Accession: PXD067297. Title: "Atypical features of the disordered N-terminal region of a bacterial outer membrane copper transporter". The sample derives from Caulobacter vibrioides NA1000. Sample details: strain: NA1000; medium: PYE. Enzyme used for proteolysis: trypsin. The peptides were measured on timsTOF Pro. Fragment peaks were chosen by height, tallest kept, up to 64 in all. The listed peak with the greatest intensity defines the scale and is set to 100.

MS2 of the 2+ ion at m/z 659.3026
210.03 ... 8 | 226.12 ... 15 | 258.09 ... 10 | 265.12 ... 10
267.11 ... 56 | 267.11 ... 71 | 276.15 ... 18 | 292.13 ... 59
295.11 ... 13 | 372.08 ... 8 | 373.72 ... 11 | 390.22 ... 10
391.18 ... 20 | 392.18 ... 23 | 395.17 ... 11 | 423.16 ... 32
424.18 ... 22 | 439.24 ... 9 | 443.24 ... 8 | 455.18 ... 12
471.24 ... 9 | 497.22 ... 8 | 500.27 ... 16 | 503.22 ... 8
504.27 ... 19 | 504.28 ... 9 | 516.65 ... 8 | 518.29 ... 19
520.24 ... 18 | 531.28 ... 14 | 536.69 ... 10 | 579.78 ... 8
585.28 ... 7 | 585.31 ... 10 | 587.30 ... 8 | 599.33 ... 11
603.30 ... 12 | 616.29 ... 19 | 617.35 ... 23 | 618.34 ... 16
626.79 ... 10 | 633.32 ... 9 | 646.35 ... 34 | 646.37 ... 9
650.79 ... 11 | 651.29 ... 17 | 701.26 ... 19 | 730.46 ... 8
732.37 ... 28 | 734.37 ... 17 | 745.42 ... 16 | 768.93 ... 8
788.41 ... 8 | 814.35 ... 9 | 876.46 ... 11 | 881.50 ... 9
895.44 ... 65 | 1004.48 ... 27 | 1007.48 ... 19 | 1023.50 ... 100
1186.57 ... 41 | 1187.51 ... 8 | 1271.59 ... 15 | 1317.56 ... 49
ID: MYQYDLIDKE, probability 0.99
Modified residues: none
Molecular formula: C59H88N12O20S
Calculated monoisotopic mass: 1316.5959 Da
Intensity explained: 44%
Protein: Sulfite reductase, beta subunit (cysI, A0A0H3C5T3)
Residues: 1-10
Observed mass: 1316.591 Da
Specificity: one end was not made by the enzyme
Assigned peaks: 267.11 -> a2; 276.15 -> y2; 295.11 -> b2; 391.18 -> y3; 392.18 -> int. YDL; 395.17 -> a3; 423.16 -> b3; 504.27 -> y4; 585.28 -> y9-NH3(2+); 599.33 -> y5-H2O; 617.35 -> y5; 650.79 -> precursor-NH3(2+); 651.29 -> precursor-NH3(2+) 13C; 701.26 -> b5; 732.37 -> y6; 814.35 -> b6; 895.44 -> y7; 1023.50 -> y8; 1186.57 -> y9